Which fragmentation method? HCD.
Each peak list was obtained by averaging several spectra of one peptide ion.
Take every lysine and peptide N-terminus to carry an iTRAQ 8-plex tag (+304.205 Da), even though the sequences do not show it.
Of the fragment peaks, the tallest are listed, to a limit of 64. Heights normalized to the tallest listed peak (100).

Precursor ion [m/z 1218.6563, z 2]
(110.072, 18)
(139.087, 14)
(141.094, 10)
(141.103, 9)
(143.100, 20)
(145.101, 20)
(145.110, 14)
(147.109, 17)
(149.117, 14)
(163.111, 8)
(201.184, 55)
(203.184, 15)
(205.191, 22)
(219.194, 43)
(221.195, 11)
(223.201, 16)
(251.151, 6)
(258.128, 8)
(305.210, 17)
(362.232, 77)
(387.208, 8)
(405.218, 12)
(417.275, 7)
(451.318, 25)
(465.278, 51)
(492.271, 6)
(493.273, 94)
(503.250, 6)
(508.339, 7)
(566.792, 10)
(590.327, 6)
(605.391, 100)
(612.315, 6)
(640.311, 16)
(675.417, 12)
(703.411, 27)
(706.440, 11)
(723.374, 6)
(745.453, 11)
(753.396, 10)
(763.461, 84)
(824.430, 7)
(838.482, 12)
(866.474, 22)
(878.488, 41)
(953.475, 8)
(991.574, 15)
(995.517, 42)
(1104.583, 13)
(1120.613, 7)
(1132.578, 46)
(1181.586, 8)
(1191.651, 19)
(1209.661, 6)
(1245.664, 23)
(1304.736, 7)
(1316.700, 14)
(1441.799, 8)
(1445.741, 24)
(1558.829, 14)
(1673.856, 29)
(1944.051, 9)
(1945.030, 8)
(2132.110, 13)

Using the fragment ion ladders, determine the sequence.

The 2+ precursor at m/z 1218.6563 corresponds to a neutral mass of 2435.298 Da.

Take water plus a proton (19.018) as the start and read the y series from the C-terminus:
y1 451.318: +432.300 = K(+304.21)
y2 508.339: +57.021 = G
y3 605.391: +97.052 = P
y4 706.440: +101.049 = T
y5 763.461: +57.021 = G
y6 878.488: +115.027 = tentatively D
y7 991.574: +113.086 = L/I
y8 1120.613: +129.039 = E
y9 1191.651: +71.038 = A
y10 1304.736: +113.085 = L/I
y11 1441.799: +137.063 = H
y ion 1944.051: +502.252 = unidentified residues
Remaining mass between the last y ion and MH+: 492.25 = possibly G + M, after taking off the terminal +304.21

Here is the b series, read from the N-terminus and starting from a proton (1.007):
b1 362.232: +361.225 = G with the terminal +304.21
b2 493.273: +131.041 = M
b3 590.327: +97.054 = P
b4 703.411: +113.084 = L/I
b5 866.474: +163.063 = Y
b6 995.517: +129.043 = E
b7 1132.578: +137.061 = H
b8 1245.664: +113.086 = L/I
b9 1316.700: +71.036 = A
b10 1445.741: +129.041 = E
b11 1558.829: +113.088 = L/I
b12 1673.856: +115.027 = tentatively D

Result: GMPLYEHLAEL<gap 115.027>GTPGK, incomplete where a mass is shown. Read L as L or I.

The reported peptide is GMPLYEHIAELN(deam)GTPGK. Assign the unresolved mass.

N(deam) accounts for the 115.027 gap (calc. 115.027).
The peptide's calculated mass is 2435.298 Da.

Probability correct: 0.99
Peak assignments:
110.072 imm(H)
251.151 internal HI
305.210 tag ion
362.232 b1
451.318 y1
465.278 a2
493.273 b2
503.250 internal PLYE
508.339 y2
590.327 b3
605.391 y3
640.311 internal PLYEH
675.417 a4
703.411 b4
706.440 y4
723.374 b10++
745.453 y5-H2O
753.396 internal PLYEHI
763.461 y5
838.482 a5
866.474 b5
878.488 y6
991.574 y7
995.517 b6
1104.583 a7
1120.613 y8
1132.578 b7
1191.651 y9
1209.661 parent-H2O++
1245.664 b8
1304.736 y10
1316.700 b9
1441.799 y11
1445.741 b10
1558.829 b11
1673.856 b12
1944.051 y15
1945.030 y15 iso1